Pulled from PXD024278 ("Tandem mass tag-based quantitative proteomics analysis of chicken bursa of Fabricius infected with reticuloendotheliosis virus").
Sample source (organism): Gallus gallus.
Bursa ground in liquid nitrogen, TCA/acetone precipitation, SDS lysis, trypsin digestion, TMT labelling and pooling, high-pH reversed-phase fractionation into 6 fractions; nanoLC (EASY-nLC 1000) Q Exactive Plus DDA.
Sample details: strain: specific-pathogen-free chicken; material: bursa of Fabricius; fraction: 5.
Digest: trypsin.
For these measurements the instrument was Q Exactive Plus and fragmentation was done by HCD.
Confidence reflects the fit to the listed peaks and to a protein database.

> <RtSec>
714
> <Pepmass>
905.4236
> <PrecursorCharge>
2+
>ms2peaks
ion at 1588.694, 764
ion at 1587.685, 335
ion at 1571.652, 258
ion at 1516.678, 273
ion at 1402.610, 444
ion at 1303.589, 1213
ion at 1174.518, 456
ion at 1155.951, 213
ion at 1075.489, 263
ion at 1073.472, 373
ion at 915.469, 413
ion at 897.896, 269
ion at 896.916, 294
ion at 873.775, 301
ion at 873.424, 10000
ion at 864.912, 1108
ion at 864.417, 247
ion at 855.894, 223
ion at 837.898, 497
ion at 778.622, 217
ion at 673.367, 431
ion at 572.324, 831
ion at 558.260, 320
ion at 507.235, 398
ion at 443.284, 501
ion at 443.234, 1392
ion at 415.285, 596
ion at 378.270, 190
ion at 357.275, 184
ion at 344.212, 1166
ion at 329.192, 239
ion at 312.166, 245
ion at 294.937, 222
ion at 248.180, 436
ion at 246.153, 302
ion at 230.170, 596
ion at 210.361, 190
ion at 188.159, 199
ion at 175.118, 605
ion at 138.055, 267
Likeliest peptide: [TMT6plex]-NVETNQC[Carbamidomethyl]LDNM[Oxidation]AR
Certainty: 0.99
Alternatives: none found
Error: -1.2 ppm | Protein: Polypeptide N-acetylgalactosaminyltransferase (GALNT1, Q5ZJL1) | Protein's organism: Gallus gallus | Neutral mass: 1808.833 Da
Explained peaks: 175.118 (y1), 246.153 (y2), 507.235 (y4), 344.212 (b1), 443.284 (b2), 572.324 (b3), 673.367 (b4), 915.469 (b6), 1075.489 (b7), 1303.589 (b9), 329.192 (y3-CH4SO), 443.234 (y4-CH4SO), 558.260 (y5-CH4SO), 1073.472 (y9-CH4SO), 1174.518 (y10-CH4SO), 415.285 (a2), 873.424 (precursor-CH4SO^2), 896.916 (precursor-NH3^2), 230.170 (tag ion)